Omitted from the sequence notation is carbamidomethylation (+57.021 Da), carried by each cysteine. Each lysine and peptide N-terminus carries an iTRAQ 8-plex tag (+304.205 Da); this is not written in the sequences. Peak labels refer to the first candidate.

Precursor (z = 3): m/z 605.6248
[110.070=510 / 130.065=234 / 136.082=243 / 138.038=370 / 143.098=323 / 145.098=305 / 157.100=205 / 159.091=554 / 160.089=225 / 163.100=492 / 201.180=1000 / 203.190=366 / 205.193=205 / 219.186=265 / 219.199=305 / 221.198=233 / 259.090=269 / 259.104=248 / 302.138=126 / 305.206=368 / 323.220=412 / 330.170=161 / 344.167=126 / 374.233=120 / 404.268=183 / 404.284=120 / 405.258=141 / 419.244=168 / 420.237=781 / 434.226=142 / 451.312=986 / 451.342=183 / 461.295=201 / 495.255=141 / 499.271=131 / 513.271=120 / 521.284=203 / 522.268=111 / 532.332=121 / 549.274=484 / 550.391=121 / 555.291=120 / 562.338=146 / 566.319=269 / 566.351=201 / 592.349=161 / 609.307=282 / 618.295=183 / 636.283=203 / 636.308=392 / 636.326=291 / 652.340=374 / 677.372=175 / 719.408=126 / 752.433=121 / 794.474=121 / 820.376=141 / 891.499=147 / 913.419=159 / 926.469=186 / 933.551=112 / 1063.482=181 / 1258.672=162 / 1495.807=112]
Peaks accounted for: 451.312 is y1; 566.351 is y2; 752.433 is y3; 434.226 is y4 2+; 420.237 is b1; 549.274 is b2; 636.308 is b3; 820.376 is b5; 1063.482 is b7; 618.295 is b3-H2O; 521.284 is a2; 159.091 is immonium W; 305.206 is whole tag
Proposed sequence: DESPSQDWDK (confidence 0.99)
Molecular formula: C64[13C]14H119N19[15N]2O28 | Calculated monoisotopic mass: 1813.8944 Da | Explained intensity: 29% | Cleavages seen: 8 of 9 | Precursor neutral mass: 1813.853 Da | Peptide ends: one end was not made by the enzyme | Order not shown by the fragments: P4-S5

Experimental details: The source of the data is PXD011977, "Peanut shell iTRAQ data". The biological material was derived from Arachis hypogaea. Recorded for this sample: run type: fraction series; material: shell; extract: high-pH reversed-phase peptide fraction; itraq channels: mixed treatment conditions. Enzymatic digestion was performed using trypsin. Data were collected on TripleTOF 5600.